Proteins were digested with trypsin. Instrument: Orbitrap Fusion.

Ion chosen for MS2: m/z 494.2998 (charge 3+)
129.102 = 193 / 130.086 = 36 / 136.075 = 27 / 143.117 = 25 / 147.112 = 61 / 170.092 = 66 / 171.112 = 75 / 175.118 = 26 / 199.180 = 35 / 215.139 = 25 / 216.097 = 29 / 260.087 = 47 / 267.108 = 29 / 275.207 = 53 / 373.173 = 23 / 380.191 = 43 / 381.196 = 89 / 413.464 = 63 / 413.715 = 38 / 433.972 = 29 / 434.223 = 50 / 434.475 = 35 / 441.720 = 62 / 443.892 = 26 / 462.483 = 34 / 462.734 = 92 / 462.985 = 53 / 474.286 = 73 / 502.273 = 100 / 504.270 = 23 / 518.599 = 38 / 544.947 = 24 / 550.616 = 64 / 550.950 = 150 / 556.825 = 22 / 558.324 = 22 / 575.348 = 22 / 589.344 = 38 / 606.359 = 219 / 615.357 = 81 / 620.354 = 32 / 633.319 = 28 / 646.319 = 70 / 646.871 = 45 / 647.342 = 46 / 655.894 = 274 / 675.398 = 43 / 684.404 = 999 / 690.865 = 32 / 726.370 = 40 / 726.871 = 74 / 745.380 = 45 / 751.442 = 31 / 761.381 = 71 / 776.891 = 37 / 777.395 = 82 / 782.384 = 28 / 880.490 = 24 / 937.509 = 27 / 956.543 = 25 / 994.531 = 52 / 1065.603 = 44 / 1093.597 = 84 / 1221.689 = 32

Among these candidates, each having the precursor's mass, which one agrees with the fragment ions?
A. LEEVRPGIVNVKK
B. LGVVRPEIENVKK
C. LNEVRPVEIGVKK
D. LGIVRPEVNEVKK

LGVVRPEIENVKK, option B. b and y ions with a match: 3 for A, 9 for B, 4 for C and 5 for D.

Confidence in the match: secure, 99%
Fragment assignments:
129.102	y1-H2O
130.086	y1-NH3
143.117	a2
147.112	y1
171.112	b2
275.207	y2
556.825	y9++
606.359	y10++
655.894	y11++
675.398	y12-H2O++
684.404	y12++
751.442	b7
956.543	y8